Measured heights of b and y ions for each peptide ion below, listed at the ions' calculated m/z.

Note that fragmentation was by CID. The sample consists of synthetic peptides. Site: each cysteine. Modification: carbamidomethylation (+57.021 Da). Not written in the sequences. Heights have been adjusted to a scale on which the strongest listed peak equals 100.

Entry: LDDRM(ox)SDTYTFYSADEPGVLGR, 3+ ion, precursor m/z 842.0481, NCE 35
299.687	3	y6(2+)
324.145	1	b5(2+)
344.145	3	b3
345.224	14	y3
367.661	5	b6(2+)
425.174	3	b7(2+)
444.293	3	y4
457.241	4	y9(2+)
500.246	7	b4
501.314	8	y5
557.229	5	b9(2+)
582.288	8	y11(2+)
598.367	100	y6
607.753	5	b10(2+)
647.282	4	b5
655.822	11	y12(2+)
681.288	14	b11(2+)
706.346	7	y13(2+)
727.410	43	y7
734.314	12	b6
762.819	26	b12(2+)
787.878	14	y14(2+)
806.335	54	b13(2+)
849.341	5	b7
895.915	5	y16(2+)
899.367	36	b15(2+)
913.474	29	y9
939.431	5	y17(2+)
950.388	12	b8
963.889	100	b16(2+)
1000.506	39	y10
1012.949	9	y18(2+)
1040.926	9	b18(2+)
1091.000	58	y19(2+)
1113.452	9	b9
1147.002	64	b20(2+)
1148.513	11	y20(2+)
1163.569	21	y11
1175.513	11	b21(2+)
1206.026	4	y21(2+)
1214.499	8	b10
1310.638	4	y12
1361.568	11	b11
1411.685	4	y13
1524.631	5	b12

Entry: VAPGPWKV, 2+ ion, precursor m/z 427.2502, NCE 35
171.113	7	b2
342.197	100	y6(2+)
377.716	1	y7(2+)
529.313	1	y4
683.388	24	y6

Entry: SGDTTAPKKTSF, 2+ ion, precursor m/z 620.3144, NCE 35
253.118	5	y2
260.088	8	b3
354.166	7	y3
361.135	9	b4
389.727	4	y7(2+)
440.250	5	y8(2+)
443.735	10	b9(2+)
462.183	8	b5
482.261	20	y4
490.774	64	y9(2+)
494.259	10	b10(2+)
533.220	13	b6
537.775	22	b11(2+)
548.288	19	y10(2+)
576.798	10	y11(2+)
610.356	7	y5
707.409	100	y6
758.368	3	b8
778.446	39	y7
879.493	19	y8
886.463	21	b9
980.541	5	y9
987.511	9	b10
1074.543	1	b11
1095.568	1	y10

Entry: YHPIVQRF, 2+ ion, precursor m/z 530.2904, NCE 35
166.086	2	y1
301.130	73	b2
380.229	2	y6(2+)
447.751	8	b7(2+)
448.759	4	y7(2+)
511.266	1	b4
549.314	2	y4
662.398	1	y5
759.451	100	y6

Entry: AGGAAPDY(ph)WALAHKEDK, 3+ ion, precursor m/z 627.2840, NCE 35
186.087	2	b3
257.124	9	b4
262.140	1	y2
328.162	15	b5
519.277	2	y4
670.805	3	y10(2+)
727.373	3	y6
728.319	6	y11(2+)
776.845	86	y12(2+)
809.856	6	b15(2+)
812.364	100	y13(2+)
847.882	11	y14(2+)
867.370	5	b16(2+)
876.393	32	y15(2+)
904.904	11	y16(2+)